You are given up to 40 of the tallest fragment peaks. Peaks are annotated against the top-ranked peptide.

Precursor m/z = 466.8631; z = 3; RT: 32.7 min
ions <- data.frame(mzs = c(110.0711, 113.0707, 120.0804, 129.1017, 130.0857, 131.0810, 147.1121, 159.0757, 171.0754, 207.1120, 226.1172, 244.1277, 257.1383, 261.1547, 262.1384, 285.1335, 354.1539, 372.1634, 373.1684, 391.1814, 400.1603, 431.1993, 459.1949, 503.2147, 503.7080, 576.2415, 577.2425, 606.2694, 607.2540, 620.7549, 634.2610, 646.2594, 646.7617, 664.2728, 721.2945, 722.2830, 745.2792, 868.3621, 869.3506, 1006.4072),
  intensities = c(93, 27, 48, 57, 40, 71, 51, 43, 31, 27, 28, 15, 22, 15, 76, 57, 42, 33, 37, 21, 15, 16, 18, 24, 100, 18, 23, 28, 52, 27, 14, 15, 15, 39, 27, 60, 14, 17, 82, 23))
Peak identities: 110.0711 Imm-H; 120.0804 Imm-F; 129.1017 y1-H2O; 130.0857 y1-NH3; 131.0810 a2; 147.1121 y1; 159.0757 b2; 244.1277 y2-H2O; 257.1383 int FH-CO; 262.1384 y2; 285.1335 int FH; 354.1539 int SFH-H2O; 372.1634 int SFH; 373.1684 y3-H2O; 391.1814 y3; 400.1603 int HFD; 459.1949 int SSFH; 503.7080 y8^2; 577.2425 y9^2; 607.2540 y5; 620.7549 y10^2; 664.2728 y11^2; 722.2830 y6; 869.3506 y7; 1006.4072 y8
Leading candidate: ASSFHFDSEEN(+0.98)K
Certainty: 99%
Alternative assignments: none in contention
Modifications: deamidation on N11
Formula: C60H83N15O24
Theoretical neutral mass: 1397.5735 Da
Matched intensity: 78%
Measured neutral mass: 1397.567 Da

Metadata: The sample originates from Homo sapiens. The digest was prepared with trypsin. MS/MS fragmentation: HCD.